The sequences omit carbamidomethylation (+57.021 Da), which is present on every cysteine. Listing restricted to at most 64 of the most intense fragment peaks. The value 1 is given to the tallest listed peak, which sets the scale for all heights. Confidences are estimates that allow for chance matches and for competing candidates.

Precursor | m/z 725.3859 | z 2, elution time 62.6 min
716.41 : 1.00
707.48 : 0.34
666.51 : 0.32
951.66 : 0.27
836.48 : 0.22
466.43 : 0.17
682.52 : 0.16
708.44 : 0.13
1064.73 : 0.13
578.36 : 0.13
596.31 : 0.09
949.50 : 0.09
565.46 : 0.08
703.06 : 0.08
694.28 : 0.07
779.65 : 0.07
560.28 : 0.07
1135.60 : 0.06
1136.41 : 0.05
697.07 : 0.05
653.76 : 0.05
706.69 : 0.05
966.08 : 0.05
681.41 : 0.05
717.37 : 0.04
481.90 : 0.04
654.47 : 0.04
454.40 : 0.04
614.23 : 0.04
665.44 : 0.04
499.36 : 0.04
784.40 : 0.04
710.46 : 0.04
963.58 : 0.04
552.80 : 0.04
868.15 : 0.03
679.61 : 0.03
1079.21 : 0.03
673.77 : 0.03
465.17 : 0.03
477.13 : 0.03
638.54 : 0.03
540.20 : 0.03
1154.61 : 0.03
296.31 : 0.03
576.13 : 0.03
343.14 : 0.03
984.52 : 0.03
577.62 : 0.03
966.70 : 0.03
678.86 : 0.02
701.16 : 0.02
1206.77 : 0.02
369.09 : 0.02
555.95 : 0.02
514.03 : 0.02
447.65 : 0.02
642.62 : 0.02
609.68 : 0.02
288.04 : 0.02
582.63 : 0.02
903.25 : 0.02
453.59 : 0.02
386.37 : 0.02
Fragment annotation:
716.41: precursor-H2O^2
666.51: y6
951.66: y9
836.48: y8
466.43: y4
1064.73: y10
596.31: b6-H2O
565.46: y5
779.65: y7
654.47: b7-NH3
499.36: b5
784.40: b8
296.31: y2
984.52: b10
966.70: b10-H2O
1206.77: y12
386.37: b4
Plausible peptides:
* QDAALDGITVAVDR[+6.0201], probability 99%
Modified residues: a heavy SILAC label on R14
Elemental formula: C54[13C]6H102N18O23
Theoretical neutral mass: 1448.7567 Da
Explained intensity: 52%
Backbone bonds with an ion: 9 of 13
Protein: Synaptosomal-associated protein 47 (Snap47, Q8R570)
Protein positions: 384-397
Measured neutral mass: 1448.757 Da
Order not shown by the fragments: Q1-D2, A11-V12, D13-R14

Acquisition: The specimen is from Mus musculus. Recorded for this sample: strain: TtT/GF; material: cultured cells; silac mix: vehicle (light) and SB431542 TGFβ receptor I inhibitor (heavy); fraction: fraction 1. The digesting enzyme was trypsin. Spectra were acquired on LTQ Orbitrap. Expect fragment mass errors of up to 0.5 m/z.